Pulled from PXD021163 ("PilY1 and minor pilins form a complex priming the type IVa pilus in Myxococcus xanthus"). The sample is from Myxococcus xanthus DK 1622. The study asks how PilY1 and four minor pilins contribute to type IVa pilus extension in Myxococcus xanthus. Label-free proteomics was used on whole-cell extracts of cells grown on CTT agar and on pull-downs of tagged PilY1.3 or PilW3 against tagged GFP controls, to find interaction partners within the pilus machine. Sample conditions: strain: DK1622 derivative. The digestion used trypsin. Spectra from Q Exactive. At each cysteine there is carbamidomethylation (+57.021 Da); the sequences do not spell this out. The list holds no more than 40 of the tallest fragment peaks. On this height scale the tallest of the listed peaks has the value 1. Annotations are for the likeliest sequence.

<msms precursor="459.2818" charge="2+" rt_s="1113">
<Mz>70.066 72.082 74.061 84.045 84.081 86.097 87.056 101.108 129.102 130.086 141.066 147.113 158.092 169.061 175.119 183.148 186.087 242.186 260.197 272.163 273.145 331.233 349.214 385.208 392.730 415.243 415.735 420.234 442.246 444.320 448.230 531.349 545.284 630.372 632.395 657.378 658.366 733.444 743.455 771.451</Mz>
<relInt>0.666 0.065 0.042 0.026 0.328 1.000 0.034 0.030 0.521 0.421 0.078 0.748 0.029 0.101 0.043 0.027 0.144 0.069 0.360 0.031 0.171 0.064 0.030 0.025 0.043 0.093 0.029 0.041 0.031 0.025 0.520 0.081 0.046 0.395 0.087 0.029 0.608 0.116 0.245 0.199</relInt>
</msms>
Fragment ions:
147.113,y1+ +K
260.197,y2+ +L
448.230,b4+
545.284,b5+ +P
273.145,b5++
658.366,b6+ +I
771.451,b7+ +L
129.102,y1-H2O+
130.086,y1-NH3+
242.186,y2-H2O+
420.234,a4+
630.372,a6+
743.455,a7+
70.066,imm(P)
84.081,imm(K-NH3)
86.097,imm(L/I)
101.108,imm(K)
Top hit: RGYAPILK [0.98]
Calculated mass: 916.5494 Da; Mass error: -0.4 ppm; Matched intensity: 83%; Cleavages seen: 4 of 7; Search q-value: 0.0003; Protein match: Lipoprotein (MXAN_7039, Q1CWS1); Species: Myxococcus xanthus; Precursor neutral mass: 916.549 Da; Order not fixed by the main ion series: R1-A4
Looks chimeric with: ANTTSLALK (2+, m/z 459.77): b2+ 186.087, y3+ 331.233, y4+ 444.320, y5+ 531.349, y6+ 632.395, y7+ 733.444